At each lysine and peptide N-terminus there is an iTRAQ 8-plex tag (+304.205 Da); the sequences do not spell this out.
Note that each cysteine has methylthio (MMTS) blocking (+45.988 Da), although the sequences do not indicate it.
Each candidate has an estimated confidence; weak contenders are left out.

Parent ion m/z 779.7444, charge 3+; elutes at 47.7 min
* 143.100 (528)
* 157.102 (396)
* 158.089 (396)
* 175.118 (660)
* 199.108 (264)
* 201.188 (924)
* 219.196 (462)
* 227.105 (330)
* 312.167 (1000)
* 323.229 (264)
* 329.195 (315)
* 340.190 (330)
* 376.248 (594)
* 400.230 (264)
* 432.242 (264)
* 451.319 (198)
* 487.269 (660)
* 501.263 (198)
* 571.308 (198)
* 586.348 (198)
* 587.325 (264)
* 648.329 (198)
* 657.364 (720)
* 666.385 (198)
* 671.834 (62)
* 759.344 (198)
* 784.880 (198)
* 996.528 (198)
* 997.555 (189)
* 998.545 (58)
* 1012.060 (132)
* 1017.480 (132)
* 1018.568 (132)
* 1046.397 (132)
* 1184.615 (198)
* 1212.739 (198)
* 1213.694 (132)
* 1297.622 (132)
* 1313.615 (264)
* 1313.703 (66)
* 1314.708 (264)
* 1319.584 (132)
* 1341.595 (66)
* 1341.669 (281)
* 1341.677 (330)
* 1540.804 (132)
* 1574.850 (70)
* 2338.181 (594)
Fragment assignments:
| m/z | ion |
|---|---|
| 175.118 | y1 |
| 329.195 | y3 |
| 400.230 | y4 |
| 487.269 | y5 |
| 657.364 | y7 |
| 996.528 | y10 |
| 376.248 | b1 |
| 571.308 | b7++ |
| 1341.677 | b9 |
| 312.167 | y3-NH3 |
Likeliest peptide: AFREEFGAEPELAVSAPGR, good, 90%
Mods: only the fixed ones | Monoisotopic mass: 2336.2068 Da | Precursor neutral mass: 2336.211 Da

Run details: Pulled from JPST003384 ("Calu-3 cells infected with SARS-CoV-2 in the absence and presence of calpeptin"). The sample comes from Homo sapiens. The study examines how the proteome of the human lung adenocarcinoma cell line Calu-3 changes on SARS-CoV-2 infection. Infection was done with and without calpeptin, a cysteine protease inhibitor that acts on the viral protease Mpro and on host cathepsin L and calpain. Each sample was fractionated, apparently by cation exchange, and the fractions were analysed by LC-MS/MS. The sample: strain: Calu-3; material: cells. Digest: trypsin. MS/MS acquired on TripleTOF 5600.